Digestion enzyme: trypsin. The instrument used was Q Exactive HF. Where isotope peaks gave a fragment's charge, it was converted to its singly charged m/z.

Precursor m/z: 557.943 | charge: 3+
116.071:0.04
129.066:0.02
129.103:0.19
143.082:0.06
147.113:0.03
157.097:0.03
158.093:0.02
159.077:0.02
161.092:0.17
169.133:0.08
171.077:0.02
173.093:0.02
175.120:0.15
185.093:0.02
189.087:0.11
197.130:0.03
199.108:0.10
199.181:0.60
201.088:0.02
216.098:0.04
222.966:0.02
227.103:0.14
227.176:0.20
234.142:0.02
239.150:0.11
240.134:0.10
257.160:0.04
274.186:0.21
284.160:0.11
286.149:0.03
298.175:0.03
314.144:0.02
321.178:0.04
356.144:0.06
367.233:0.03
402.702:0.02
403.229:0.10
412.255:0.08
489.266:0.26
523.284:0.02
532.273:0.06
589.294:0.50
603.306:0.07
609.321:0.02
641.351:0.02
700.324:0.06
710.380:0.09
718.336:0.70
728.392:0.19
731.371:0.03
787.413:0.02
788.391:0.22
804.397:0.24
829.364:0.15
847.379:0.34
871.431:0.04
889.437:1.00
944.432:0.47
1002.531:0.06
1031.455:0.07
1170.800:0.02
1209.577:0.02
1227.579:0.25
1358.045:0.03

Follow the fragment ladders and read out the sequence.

From precursor m/z 557.943 and charge 3+, the neutral mass comes to 1670.807 Da.

y ladder, read from the C-terminal end, beginning with water plus a proton (19.018):
y1 175.120: +156.102 = R
y2 274.186: +99.066 = V
y3 403.229: +129.043 = E
y4 532.273: +129.044 = E
y5 589.294: +57.021 = G
y6 718.336: +129.042 = E
y7 847.379: +129.043 = E
y8 944.432: +97.053 = P
y9 1031.455: +87.023 = S
y11 1227.579: +196.124 = a gap that may be P + V (this step gives no order)
Step from the final y ion to the whole peptide (MH+): 444.24 = an unresolved gap

The b-ion series, read from the N-terminus, with a start of 1.007 (one proton):
b2 189.087: +188.080 = a gap that may be G + M, or S + T (this step gives no order)
b ion 728.392: +539.305 = an unresolved gap

Across the two ladders, b 189.087 to the complement of y 1227.579: 256.16 = a gap that may be K + Q (this step gives no order)

These steps get as far as (188.080 Da)(256.16 Da)(196.124 Da)SPEEGEEVR, leaving the gaps open.

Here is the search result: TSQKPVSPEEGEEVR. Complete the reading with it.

TS accounts for the 188.080 gap (calc. 188.080).
QK accounts for the 256.16 gap (calc. 256.154).
PV accounts for the 196.124 gap (calc. 196.121).
Total: 1670.811 Da calculated, 1670.807 Da from the precursor.

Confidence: 99%
Fragment assignments: 175.120 is y1 +R, 274.186 is y2 +V, 403.229 is y3 +E, 532.273 is y4 +E, 589.294 is y5 +G, 718.336 is y6 +E, 847.379 is y7 +E, 944.432 is y8 +P, 1031.455 is y9 +S, 1227.579 is y11 +PV, 189.087 is b2 +TS, 728.392 is b7, 158.093 is y1-NH3, 257.160 is y2-NH3, 286.149 is y5-H2O++, 700.324 is y6-H2O, 829.364 is y7-H2O, 1209.577 is y11-H2O, 171.077 is b2-H2O, 710.380 is b7-H2O, 161.092 is a2, 157.097 is int(SP-CO), 169.133 is int(PV-CO), 185.093 is int(SP), 197.130 is int(PV), 199.108 is int(PE-CO), 216.098 is int(SQ), 227.103 is int(PE), 284.160 is int(PVS), 356.144 is int(PEE), 412.255 is int(KPVS)